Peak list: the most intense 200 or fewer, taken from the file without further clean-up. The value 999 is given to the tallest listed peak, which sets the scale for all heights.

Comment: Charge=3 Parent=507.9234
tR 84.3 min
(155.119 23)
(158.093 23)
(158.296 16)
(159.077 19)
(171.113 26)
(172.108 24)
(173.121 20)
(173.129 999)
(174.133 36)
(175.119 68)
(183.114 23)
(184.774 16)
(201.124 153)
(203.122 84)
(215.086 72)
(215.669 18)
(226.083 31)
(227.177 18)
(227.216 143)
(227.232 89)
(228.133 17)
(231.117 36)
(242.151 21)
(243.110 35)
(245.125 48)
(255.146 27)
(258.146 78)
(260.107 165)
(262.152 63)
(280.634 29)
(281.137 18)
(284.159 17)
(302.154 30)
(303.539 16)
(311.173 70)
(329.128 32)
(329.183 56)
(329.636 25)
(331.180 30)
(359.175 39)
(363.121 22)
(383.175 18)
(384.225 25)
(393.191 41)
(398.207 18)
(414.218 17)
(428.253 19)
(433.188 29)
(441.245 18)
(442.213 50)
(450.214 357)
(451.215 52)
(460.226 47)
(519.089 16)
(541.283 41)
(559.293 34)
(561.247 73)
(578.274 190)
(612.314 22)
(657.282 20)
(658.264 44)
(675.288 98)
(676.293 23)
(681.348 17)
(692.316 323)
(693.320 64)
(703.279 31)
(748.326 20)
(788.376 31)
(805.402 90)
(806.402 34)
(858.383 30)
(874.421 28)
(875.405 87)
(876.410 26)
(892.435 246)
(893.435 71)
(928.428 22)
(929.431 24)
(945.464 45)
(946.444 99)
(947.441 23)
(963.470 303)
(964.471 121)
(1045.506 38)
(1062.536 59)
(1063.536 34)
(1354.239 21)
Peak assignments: 158.093 is y1-NH3, 159.077 is int AS, 171.113 is int IG, 173.129 is a2, 174.133 is a2 13C, 175.119 is y1, 183.114 is b2-H2O, 201.124 is b2, 203.122 is int MV-CO, 228.133 is int LN, 231.117 is int MV, 242.151 is int IGA, 243.110 is int NQ, 245.125 is y2-NH3, 258.146 is b3, 260.107 is int GAM, 262.152 is y2, 280.634 is y5-H2O²⁺, 281.137 is y5-H2O²⁺ 13C, 302.154 is int AMV, 311.173 is b4-H2O, 329.183 is b4, 359.175 is int GAMV, 393.191 is y3, 433.188 is y4-NH3, 442.213 is b5-H2O, 450.214 is y4, 451.215 is y4 13C, 460.226 is b5, 541.283 is b6-H2O, 559.293 is b6, 561.247 is y5-NH3, 578.274 is y5, 612.314 is b7-H2O, 675.288 is y6-NH3, 676.293 is y6-NH3 13C, 692.316 is y6, 693.320 is y6 13C, 788.376 is y7-NH3, 805.402 is y7, 806.402 is y7 13C, 874.421 is y8-H2O, 875.405 is y8-NH3, 876.410 is y8-NH3 13C, 892.435 is y8, 893.435 is y8 13C, 945.464 is y9-H2O, 946.444 is y9-NH3, 947.441 is y9-NH3 13C, 963.470 is y9, 964.471 is y9 13C, 1045.506 is y10-NH3, 1062.536 is y10, 1063.536 is y10 13C
Proposed sequence: SIGAMVASLNQGMSR
Est. probability: 99%
PTMs: none | Mass error: +2.9 ppm | Intensity explained: 83% | Order taken from the database: S1-I2

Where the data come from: The material is from Danio rerio. The protease here was trypsin. Fragmentation technique: HCD.